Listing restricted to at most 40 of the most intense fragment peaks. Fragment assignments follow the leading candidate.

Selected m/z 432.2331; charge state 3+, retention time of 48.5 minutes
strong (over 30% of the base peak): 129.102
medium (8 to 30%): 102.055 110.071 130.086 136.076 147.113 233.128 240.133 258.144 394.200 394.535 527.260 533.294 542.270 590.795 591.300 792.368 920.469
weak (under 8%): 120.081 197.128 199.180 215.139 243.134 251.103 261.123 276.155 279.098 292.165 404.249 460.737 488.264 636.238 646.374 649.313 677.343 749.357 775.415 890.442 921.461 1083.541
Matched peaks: {"147.113": "y1", "276.155": "y2", "404.249": "y3", "533.294": "y4", "646.374": "y5", "775.415": "y6", "890.442": "y7", "527.260": "y8++", "591.300": "y9++", "649.313": "b5", "129.102": "y1-H2O", "130.086": "y1-NH3", "258.144": "y2-H2O", "102.055": "E immonium", "136.076": "Y immonium"}
Peptide: LKYDEIEKEK, 0.99
Modifications: none
Intensity explained: 57%
Bond coverage: 9 of 9
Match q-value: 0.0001
Organism: Nematostella vectensis
Precursor neutral mass: 1293.677 Da

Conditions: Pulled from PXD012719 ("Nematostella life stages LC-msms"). Material from Nematostella vectensis was analysed. Digest: trypsin. For these measurements the instrument was Q Exactive and fragmentation was done by HCD.